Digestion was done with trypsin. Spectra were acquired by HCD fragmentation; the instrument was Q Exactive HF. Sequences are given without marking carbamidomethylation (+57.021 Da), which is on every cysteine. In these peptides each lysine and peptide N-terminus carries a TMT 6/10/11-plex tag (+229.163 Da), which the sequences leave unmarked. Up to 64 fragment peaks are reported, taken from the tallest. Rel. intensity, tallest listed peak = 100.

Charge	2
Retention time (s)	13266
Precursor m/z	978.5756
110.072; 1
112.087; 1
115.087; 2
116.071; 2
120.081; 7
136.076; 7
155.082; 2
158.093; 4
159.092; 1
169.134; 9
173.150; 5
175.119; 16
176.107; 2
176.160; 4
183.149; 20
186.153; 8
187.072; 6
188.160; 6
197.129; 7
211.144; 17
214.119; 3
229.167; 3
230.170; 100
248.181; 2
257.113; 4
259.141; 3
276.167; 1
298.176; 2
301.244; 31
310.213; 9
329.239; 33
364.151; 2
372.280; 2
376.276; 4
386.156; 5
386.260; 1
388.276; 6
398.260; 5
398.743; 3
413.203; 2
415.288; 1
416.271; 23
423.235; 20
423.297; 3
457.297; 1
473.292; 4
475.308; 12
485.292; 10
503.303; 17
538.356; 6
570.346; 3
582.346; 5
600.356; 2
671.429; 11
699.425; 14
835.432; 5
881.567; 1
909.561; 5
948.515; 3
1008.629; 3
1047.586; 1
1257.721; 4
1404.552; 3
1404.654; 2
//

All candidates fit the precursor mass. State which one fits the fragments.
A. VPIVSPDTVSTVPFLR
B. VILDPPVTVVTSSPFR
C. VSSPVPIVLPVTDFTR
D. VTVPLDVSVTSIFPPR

(C)
b and y ion matches: 2 for A, 2 for B, 14 for C and 2 for D.

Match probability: 0.99
Assigned peaks: imm. R-NH3 = 112.087, imm. F = 120.081, y1-NH3 = 158.093, int. PV-CO = 169.134, y1 = 175.119, int. PI-CO = 183.149, int. PV = 197.129, int. PI = 211.144, tag ion = 230.170, y2-NH3 = 259.141, y2 = 276.167, int. PVT = 298.176, a1 = 301.244, int. VPI = 310.213, b1 = 329.239, int. TDF = 364.151, a2 = 388.276, b2-H2O = 398.260, int. PVTD = 413.203, b2 = 416.271, y3 = 423.235, int. PIVL = 423.297, a3 = 475.308, b3-H2O = 485.292, b3 = 503.303, b4-H2O = 582.346, b4 = 600.356, a5 = 671.429, b5 = 699.425, y7 = 835.432, a7 = 881.567, b7 = 909.561, y8 = 948.515, b8 = 1008.629, y9 = 1047.586, y11 = 1257.721